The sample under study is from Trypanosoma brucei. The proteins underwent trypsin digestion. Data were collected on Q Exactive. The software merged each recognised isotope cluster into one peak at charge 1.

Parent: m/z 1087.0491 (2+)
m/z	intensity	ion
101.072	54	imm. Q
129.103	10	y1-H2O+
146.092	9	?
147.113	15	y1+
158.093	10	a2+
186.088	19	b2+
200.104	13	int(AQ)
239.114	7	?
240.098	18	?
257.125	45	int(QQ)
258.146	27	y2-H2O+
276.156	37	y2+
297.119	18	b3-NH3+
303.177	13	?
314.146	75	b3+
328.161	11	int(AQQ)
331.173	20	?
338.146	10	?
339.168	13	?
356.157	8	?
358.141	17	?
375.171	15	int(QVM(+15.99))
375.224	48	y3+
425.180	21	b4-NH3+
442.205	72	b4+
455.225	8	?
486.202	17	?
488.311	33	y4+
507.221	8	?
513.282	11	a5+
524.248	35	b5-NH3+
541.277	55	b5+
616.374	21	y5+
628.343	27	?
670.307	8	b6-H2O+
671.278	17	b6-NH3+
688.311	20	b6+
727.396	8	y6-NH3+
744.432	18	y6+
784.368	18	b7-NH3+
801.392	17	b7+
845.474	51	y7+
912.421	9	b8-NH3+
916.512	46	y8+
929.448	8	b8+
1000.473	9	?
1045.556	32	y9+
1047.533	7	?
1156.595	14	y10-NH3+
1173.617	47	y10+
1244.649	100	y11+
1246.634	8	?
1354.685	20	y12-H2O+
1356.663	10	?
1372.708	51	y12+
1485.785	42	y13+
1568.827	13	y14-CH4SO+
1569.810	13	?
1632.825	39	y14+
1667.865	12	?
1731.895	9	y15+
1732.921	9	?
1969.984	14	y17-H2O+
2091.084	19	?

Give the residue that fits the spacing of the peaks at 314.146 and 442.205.
It works out to 128.059, which fits glutamine (Q) (residue mass 128.059).

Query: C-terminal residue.
The residue is lysine (K).

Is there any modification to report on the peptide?
Yes - oxidation on M6.

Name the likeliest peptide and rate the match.
NAQQVM(+15.99)LQAQEATQQLVEK
Certainty: firm, 99%
Competing matches: none

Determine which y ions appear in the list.
y1, y2, y3, y4, y5, y6, y7, y8, y9, y10, y11, y12, y13, y14 and y15.